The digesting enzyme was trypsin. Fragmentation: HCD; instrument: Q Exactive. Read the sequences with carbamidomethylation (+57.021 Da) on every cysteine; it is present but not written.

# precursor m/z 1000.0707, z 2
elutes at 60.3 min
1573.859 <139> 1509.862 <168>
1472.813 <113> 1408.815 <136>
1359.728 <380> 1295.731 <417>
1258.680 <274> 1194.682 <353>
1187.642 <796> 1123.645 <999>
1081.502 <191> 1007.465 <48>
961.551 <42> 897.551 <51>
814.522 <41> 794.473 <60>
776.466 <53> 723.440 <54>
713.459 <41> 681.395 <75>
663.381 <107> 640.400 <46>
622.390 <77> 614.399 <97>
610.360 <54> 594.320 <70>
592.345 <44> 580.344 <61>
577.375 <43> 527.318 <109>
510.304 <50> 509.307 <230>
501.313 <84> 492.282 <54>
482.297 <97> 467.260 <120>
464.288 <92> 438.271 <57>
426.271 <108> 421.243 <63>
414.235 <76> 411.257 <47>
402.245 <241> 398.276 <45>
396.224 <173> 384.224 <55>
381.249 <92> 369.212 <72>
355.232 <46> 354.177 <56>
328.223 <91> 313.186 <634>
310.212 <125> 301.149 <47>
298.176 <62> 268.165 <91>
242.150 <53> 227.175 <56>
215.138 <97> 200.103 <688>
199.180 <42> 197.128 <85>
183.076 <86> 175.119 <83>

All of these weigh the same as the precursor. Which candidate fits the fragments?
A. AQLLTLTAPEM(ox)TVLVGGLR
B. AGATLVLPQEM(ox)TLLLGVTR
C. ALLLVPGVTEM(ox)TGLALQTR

The answer is AQLLTLTAPEM(ox)TVLVGGLR, option A. Ion matches (b and y): 17 for A, 6 for B and 1 for C.

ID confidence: 0.99
Peak annotations:
y1 175.119
y4 402.245
y5 501.313
y6 614.399
y7 713.459
y9 961.551
y11 1187.642
y11++ 594.320
y12 1258.680
y13 1359.728
y14 1472.813
y15 1573.859
b2 200.103
b3 313.186
b4 426.271
b5 527.318
b6 640.400
y9-CH4SO 897.551
y11-CH4SO 1123.645
y12-CH4SO 1194.682
y13-CH4SO 1295.731
y14-CH4SO 1408.815
y15-CH4SO 1509.862
b2-NH3 183.076
b5-H2O 509.307
b6-H2O 622.390
b7-H2O 723.440
b8-H2O 794.473
a4 398.276
int. LT-H2O 197.128
int. LL-CO 199.180
int. LT 215.138
int. LL 227.175
int. QL 242.150
int. LLT-H2O 310.212
int. LLT 328.223
int. QLL 355.232